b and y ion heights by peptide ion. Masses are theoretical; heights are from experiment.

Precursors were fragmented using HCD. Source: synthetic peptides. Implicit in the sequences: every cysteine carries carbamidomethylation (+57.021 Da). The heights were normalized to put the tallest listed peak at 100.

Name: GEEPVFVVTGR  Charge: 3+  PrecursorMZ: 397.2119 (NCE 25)
175.119 13 y1
187.071 49 b2
232.140 7 y2
316.114 7 b3
333.188 30 y3
413.167 7 b4
432.257 100 y4
437.761 14 y8^2
512.235 22 b5
531.325 48 y5
659.304 29 b6
678.393 43 y6
777.462 5 y7

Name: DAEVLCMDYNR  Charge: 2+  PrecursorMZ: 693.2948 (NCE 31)
175.119 7 y1
187.071 49 b2
289.162 4 y2
316.114 89 b3
415.182 24 b4
429.665 4 y6^2
452.225 24 y3
486.207 2 y7^2
528.266 3 b5
567.252 15 y4
698.293 29 y5
858.323 88 y6
971.407 100 y7
1070.476 30 y8
1199.518 6 y9

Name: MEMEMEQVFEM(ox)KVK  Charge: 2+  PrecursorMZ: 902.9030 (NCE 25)
147.113 18 y1
246.181 16 y2
261.090 70 b2
374.276 11 y3
392.131 30 b3
521.173 48 b4
521.312 20 y4
577.300 2 y9^2
642.820 11 y10^2
650.354 20 y5
652.214 12 b5
707.341 17 y11^2
772.862 100 y12^2
781.257 20 b6
797.423 61 y6
829.850 6 b13^2
837.383 24 y13^2
896.491 34 y7
909.315 19 b7
1008.383 24 b8
1024.550 38 y8
1153.592 45 y9
1155.452 5 b9
1284.495 4 b10
1284.633 42 y10
1413.675 20 y11
1431.530 3 b11
1544.716 21 y12
1559.625 3 b12
1658.693 13 b13

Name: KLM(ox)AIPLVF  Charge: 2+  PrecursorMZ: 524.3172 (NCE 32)
166.086 58 y1
265.155 16 y2
287.175 6 b5^2
335.701 11 b6^2
460.259 3 b4
475.292 4 y4
573.343 62 b5
670.396 8 b6
783.480 100 b7
882.548 21 b8

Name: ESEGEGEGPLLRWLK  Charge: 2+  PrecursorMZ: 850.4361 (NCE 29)
147.113 33 y1
217.082 10 b2
260.197 18 y2
346.124 7 b3
403.146 10 b4
446.276 16 y3
463.303 2 y7^2
491.813 5 y8^2
532.189 13 b5
556.335 2 y9^2
584.846 27 y10^2
589.210 7 b6
602.377 37 y4
627.802 5 b12^2
649.367 7 y11^2
677.878 61 y12^2
715.461 27 y5
718.253 13 b7
720.841 9 b13^2
742.399 40 y13^2
775.274 2 b8
777.383 13 b14^2
785.915 42 y14^2
925.598 35 y7
982.620 100 y8
985.411 5 b10
1098.495 6 b11
1111.662 15 y9
1168.684 65 y10
1254.596 13 b12
1297.726 12 y11
1354.748 15 y12
1440.675 10 b13
1483.790 5 y13
1553.759 15 b14

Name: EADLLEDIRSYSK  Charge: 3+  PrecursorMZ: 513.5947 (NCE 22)
201.087 2 b2
377.216 9 y6^2
434.730 9 y7^2
499.251 67 y8^2
555.793 100 y9^2
612.335 14 y10^2
669.849 22 y11^2
705.367 2 y12^2

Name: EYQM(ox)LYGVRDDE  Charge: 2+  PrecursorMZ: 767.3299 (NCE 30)
148.060 4 y1
263.087 1 y2
293.113 6 b2
421.172 12 b3
427.188 1 y7^2
534.215 37 y4
557.248 2 y9^2
568.207 10 b4
621.277 4 y10^2
633.284 12 y5
681.291 5 b5
690.305 100 y6
844.355 1 b6
853.369 94 y7
966.453 46 y8
1113.488 23 y9
1241.547 6 y10